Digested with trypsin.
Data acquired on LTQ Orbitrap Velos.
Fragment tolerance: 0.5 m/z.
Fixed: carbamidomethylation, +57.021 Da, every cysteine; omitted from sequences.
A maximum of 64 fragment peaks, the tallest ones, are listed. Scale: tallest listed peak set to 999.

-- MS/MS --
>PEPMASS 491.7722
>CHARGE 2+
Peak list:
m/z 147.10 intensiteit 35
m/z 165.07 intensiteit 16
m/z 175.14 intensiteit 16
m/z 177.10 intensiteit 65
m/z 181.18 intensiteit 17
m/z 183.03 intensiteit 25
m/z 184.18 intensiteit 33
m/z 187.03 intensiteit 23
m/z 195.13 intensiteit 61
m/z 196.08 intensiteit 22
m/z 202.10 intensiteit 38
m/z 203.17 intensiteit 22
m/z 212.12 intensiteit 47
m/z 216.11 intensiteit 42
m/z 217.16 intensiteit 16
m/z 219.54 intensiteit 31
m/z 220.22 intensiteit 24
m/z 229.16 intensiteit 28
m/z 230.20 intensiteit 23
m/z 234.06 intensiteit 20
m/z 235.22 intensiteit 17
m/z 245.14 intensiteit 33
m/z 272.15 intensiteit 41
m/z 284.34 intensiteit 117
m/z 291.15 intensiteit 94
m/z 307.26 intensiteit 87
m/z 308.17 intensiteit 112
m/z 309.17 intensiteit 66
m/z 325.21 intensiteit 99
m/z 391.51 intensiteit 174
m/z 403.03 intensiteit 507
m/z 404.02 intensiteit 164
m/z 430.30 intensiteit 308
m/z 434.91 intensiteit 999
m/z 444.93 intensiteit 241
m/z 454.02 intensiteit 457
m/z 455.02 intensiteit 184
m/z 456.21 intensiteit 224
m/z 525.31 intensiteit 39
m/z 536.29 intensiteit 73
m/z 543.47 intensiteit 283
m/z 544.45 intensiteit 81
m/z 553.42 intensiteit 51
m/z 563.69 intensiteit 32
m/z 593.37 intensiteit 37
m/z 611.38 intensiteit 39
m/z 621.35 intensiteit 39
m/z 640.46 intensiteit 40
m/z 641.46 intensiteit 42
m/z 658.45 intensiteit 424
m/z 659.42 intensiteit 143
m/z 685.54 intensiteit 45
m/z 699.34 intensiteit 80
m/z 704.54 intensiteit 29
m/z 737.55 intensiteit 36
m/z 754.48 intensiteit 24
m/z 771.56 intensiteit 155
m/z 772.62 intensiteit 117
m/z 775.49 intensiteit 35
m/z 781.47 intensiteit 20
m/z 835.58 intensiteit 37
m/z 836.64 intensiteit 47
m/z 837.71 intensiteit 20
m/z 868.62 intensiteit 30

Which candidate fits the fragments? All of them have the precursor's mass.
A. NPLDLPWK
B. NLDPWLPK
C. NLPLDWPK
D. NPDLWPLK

Answer: A
Count of matched b and y ions: 12 for A, 7 for B, 8 for C and 8 for D.

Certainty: 0.99
Annotation:
147.10  y(1)
430.30  y(3)
543.47  y(4)
658.45  y(5)
771.56  y(6)
868.62  y(7)
434.91  y(7)++
212.12  b(2)
325.21  b(3)
553.42  b(5)
836.64  b(7)
640.46  y(5)-H2O
641.46  y(5)-NH3
754.48  y(6)-NH3
195.13  b(2)-NH3
307.26  b(3)-H2O
308.17  b(3)-NH3
536.29  b(5)-NH3
184.18  a(2)
544.45  y(4) isotope
659.42  y(5) isotope
837.71  b(7) isotope